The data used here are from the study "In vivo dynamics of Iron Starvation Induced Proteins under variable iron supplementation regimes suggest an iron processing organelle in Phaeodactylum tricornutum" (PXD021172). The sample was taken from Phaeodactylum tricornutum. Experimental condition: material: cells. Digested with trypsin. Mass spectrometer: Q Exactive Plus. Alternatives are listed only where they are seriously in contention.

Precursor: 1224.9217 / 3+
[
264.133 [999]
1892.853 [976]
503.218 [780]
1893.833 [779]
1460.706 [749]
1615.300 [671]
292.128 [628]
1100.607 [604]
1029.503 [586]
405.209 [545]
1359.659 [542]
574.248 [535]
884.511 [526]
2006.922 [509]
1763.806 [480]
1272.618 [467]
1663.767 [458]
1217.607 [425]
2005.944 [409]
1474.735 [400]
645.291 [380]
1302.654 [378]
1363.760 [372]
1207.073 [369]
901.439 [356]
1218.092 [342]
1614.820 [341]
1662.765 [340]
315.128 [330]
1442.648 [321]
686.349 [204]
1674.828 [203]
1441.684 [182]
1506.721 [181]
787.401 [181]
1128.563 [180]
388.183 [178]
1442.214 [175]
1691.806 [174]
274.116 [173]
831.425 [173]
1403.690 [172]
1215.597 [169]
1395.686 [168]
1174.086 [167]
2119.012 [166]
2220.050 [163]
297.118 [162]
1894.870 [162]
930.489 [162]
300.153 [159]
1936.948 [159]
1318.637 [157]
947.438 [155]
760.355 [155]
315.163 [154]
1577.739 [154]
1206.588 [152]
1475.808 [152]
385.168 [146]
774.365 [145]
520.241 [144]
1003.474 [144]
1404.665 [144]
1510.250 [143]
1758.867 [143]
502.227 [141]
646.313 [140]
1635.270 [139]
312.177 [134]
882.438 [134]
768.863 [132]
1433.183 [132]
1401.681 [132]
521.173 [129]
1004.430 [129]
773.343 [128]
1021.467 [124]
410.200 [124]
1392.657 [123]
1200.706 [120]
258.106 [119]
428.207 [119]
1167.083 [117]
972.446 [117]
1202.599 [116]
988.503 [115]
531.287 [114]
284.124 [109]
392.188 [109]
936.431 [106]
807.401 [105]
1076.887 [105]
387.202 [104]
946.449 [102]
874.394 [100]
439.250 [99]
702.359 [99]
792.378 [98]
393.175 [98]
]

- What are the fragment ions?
  * 312.177 = y2
* 686.349 = y6
* 787.401 = y7
* 901.439 = y8
* 1029.503 = y9
* 1128.563 = y10
* 1215.597 = y11
* 1272.618 = y12
* 1359.659 = y13
* 1460.706 = y14
* 1662.765 = y16
* 1763.806 = y17
* 1892.853 = y18
* 2005.944 = y19
* 1003.474 = y19++
* 2119.012 = y20
* 2220.050 = y21
* 1167.083 = y22++
* 1202.599 = y23++
* 1441.684 = y27++
* 292.128 = b2
* 405.209 = b3
* 520.241 = b4
* 1433.183 = y27-NH3++
* 274.116 = b2-H2O
* 387.202 = b3-H2O
* 388.183 = b3-NH3
* 502.227 = b4-H2O
* 503.218 = b4-NH3
* 574.248 = b5-NH3
* 645.291 = b6-NH3
* 773.343 = b7-H2O
* 874.394 = b8-H2O
* 1021.467 = b9-H2O
* 264.133 = a2
* 258.106 = int. DAA
* 300.153 = int. LDA
* 315.163 = int. SVQ
* 1663.767 = y16 M+1

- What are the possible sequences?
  {"QYLDAAETFTEALTLIETSDTSGSVQNTSSSLHR": "almost certain"}

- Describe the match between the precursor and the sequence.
  Calculation gives m/z 1224.9219, hence an error of -0.2 ppm.

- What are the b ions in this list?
  b2, b3 and b4.

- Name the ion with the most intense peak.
  The ion observed at m/z 264.133 is a2. It represents the first 2 residues (QY), charge 1+, minus CO.

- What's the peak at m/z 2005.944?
  m/z: 2005.944 | Ion: y19 | Description: the last 19 residues (IETSDTSGSVQNTSSSLHR), charge 1+